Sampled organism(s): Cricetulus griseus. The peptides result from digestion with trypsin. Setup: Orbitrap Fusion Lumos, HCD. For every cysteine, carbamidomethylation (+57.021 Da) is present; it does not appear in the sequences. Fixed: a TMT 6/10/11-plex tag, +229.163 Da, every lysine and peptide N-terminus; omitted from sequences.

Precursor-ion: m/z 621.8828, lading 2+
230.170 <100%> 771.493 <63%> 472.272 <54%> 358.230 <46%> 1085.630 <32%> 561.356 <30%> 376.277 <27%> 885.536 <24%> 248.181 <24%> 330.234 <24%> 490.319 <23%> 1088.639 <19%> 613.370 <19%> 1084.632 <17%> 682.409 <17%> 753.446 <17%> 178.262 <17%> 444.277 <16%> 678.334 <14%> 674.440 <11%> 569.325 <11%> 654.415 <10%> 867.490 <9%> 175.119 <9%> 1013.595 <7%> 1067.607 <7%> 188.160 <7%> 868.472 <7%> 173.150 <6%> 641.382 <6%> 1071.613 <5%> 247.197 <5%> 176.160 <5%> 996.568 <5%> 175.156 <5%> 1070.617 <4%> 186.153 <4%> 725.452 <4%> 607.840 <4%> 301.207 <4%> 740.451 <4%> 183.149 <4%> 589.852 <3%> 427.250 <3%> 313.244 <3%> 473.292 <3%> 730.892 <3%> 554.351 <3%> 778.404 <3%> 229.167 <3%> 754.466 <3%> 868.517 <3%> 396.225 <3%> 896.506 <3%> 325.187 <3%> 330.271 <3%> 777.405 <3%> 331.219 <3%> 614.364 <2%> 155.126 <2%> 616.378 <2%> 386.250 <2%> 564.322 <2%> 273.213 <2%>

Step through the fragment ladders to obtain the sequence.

For precursor m/z 621.8828 and charge 2+: neutral mass 1241.751 Da.

y ladder, read from the C-terminal end, beginning with water plus a proton (19.018):
y1 376.277: +357.259 = K(+229.16)
y2 490.319: +114.042 = N
y3 561.356: +71.037 = A
y4 674.440: +113.084 = L/I
y5 771.493: +97.053 = P
y6 885.536: +114.043 = N
Subtracting the last y ion from MH+: 357.22 = Q with the terminal +229.16

Stepping through the b ions from the N-terminus, beginning from a proton (1.007):
b1 358.230: +357.223 = Q with the terminal +229.16
b2 472.272: +114.042 = N
b3 569.325: +97.053 = P
b4 682.409: +113.084 = L/I
b5 753.446: +71.037 = A
b6 867.490: +114.044 = N
MH+ - H2O - last b ion: 357.26 = K(+229.16)

It matches QNPLANK, which is 1241.750 Da by calculation. Caveat: nothing in these steps tells L from I.

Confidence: almost certain, 99%
Peak identities: 230.17 (whole tag) | 325.19 (int NPL) | 330.23 (a1) | 358.23 (b1) | 376.28 (y1) | 386.25 (y5(2+)) | 396.23 (int NPLA) | 444.28 (a2) | 472.27 (b2) | 473.29 (y2-17) | 490.32 (y2) | 561.36 (y3) | 569.33 (b3) | 613.37 (parent-17(2+)) | 654.42 (a4) | 674.44 (y4) | 682.41 (b4) | 725.45 (a5) | 753.45 (b5) | 754.47 (y5-17) | 771.49 (y5) | 867.49 (b6) | 868.52 (y6-17) | 885.54 (y6)